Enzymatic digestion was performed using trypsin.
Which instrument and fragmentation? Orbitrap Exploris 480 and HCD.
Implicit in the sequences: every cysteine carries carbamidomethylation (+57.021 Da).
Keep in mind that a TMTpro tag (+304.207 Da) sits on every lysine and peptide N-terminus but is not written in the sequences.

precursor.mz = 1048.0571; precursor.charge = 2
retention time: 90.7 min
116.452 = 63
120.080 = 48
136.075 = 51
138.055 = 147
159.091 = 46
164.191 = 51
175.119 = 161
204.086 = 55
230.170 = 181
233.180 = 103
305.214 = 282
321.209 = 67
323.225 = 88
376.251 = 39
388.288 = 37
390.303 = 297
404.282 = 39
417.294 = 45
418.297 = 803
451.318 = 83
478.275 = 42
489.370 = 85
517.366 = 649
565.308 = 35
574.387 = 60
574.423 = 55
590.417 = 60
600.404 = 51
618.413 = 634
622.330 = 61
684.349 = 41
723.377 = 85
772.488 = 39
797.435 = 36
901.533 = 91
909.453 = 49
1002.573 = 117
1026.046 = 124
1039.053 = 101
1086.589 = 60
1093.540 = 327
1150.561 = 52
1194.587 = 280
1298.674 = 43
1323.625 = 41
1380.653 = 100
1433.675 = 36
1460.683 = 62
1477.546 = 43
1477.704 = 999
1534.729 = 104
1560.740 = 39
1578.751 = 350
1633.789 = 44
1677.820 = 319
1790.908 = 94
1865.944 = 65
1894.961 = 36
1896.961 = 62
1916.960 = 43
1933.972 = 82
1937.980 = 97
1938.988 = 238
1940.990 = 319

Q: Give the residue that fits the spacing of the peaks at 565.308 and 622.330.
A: A residue mass of 57.021, that of glycine (G), matches the observed gap of 57.022.

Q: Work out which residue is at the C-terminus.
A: Arginine (R)

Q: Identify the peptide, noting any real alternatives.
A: LVTPGETPSWTGSGFVR (99%)

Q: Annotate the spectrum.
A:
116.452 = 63 none
120.080 = 48 immonium F
136.075 = 51 none
138.055 = 147 none
159.091 = 46 immonium W
164.191 = 51 none
175.119 = 161 y1
204.086 = 55 none
230.170 = 181 none
233.180 = 103 none
305.214 = 282 intact tag
321.209 = 67 none
323.225 = 88 none
376.251 = 39 none
388.288 = 37 none
390.303 = 297 a1
404.282 = 39 none
417.294 = 45 none
418.297 = 803 b1
451.318 = 83 none
478.275 = 42 y4
489.370 = 85 a2
517.366 = 649 b2
565.308 = 35 y5
574.387 = 60 none
574.423 = 55 none
590.417 = 60 a3
600.404 = 51 b3-H2O
618.413 = 634 b3
622.330 = 61 y6
684.349 = 41 none
723.377 = 85 y7
772.488 = 39 b5
797.435 = 36 none
901.533 = 91 b6
909.453 = 49 y8
1002.573 = 117 b7
1026.046 = 124 none
1039.053 = 101 parent-H2O++
1086.589 = 60 none
1093.540 = 327 y10
1150.561 = 52 none
1194.587 = 280 y11
1298.674 = 43 none
1323.625 = 41 y12
1380.653 = 100 y13
1433.675 = 36 none
1460.683 = 62 y14-NH3
1477.546 = 43 none
1477.704 = 999 y14
1534.729 = 104 none
1560.740 = 39 y15-H2O
1578.751 = 350 y15
1633.789 = 44 none
1677.820 = 319 y16
1790.908 = 94 none
1865.944 = 65 none
1894.961 = 36 none
1896.961 = 62 none
1916.960 = 43 none
1933.972 = 82 none
1937.980 = 97 none
1938.988 = 238 none
1940.990 = 319 none